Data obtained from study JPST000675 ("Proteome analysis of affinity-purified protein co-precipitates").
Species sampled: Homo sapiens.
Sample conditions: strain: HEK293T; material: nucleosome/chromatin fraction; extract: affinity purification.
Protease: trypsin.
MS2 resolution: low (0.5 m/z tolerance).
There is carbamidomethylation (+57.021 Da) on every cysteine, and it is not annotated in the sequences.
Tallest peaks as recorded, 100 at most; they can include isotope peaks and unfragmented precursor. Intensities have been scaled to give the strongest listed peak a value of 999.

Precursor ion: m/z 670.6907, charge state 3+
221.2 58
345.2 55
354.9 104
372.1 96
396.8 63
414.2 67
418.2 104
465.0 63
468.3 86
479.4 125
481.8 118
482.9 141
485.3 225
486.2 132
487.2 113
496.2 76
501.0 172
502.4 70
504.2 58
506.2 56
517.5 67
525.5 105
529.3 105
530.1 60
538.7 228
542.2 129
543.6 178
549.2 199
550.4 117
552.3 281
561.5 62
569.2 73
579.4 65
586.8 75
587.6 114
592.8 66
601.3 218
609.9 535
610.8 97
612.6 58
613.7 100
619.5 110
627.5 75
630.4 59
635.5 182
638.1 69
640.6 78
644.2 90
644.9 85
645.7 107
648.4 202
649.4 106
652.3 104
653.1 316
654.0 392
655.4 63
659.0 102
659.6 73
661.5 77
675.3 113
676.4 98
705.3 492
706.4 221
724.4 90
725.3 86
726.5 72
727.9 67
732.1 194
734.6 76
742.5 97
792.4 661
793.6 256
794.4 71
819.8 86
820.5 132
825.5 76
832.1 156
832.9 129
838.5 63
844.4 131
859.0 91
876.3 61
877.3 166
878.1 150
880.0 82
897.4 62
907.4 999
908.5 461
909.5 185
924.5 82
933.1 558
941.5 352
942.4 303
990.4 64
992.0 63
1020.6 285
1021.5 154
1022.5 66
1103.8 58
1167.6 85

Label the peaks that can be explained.
907.4 (y9); 792.4 (y8); 609.9 (b10^2); 705.3 (y7); 908.5 (y9 iso1); 941.5 (y17^2); 653.1 (b11^2); 1020.6 (y10); 552.3 (b9^2); 793.6 (y8 iso1); 485.3 (b4); 706.4 (y7 iso1); 648.4 (y6); 549.2 (y5); 1021.5 (y10 iso1); 649.4 (y6 iso1); 418.2 (y4); 742.5 (b6); 372.1 (b3); 724.4 (b6-18); 1167.6 (y11); 825.5 (b7-18); 990.4 (b8); 396.8 (y8^2); 630.4 (y6-18)

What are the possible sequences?
KQDLKETFIDSGVMSAIK [99%]

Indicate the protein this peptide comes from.
Protein IWS1 homolog (IWS1, Q96ST2), residues 600 to 617.

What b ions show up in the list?
b3, b4, b6, b8, b9, b10 and b11.